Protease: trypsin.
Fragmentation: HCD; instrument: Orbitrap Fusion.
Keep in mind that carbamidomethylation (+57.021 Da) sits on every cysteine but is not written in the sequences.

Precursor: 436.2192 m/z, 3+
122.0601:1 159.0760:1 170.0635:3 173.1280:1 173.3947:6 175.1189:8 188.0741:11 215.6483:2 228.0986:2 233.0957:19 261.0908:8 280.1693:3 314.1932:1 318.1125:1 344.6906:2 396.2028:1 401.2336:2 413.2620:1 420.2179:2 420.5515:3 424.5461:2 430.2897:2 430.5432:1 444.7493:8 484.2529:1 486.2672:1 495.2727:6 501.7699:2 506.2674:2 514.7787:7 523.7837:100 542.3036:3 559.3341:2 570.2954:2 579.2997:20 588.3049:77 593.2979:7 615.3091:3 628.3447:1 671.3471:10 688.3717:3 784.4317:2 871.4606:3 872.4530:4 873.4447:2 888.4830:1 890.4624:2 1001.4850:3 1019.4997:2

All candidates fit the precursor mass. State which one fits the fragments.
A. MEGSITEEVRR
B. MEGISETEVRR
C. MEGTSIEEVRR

It is C, MEGTSIEEVRR.

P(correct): 99%
Fragment annotation: {"523.7837": "y9 2+", "588.3049": "y10 2+", "579.2997": "y10-H2O 2+", "233.0957": "a2", "671.3471": "y5-NH3", "444.7493": "y7 2+", "175.1189": "y1", "261.0908": "b2", "514.7787": "y9-H2O 2+", "495.2727": "y8 2+", "280.1693": "y4 2+", "542.3036": "y4-NH3", "688.3717": "y5", "871.4606": "y7-NH3", "784.4317": "y6-NH3", "401.2336": "y6 2+", "430.2897": "y3", "215.6483": "y3 2+", "344.6906": "y5 2+", "559.3341": "y4", "318.1125": "b3", "413.2620": "y3-NH3", "486.2672": "y8-H2O 2+", "888.4830": "y7", "314.1932": "y2-NH3", "159.0760": "int GT", "430.5432": "parent-NH3 3+"}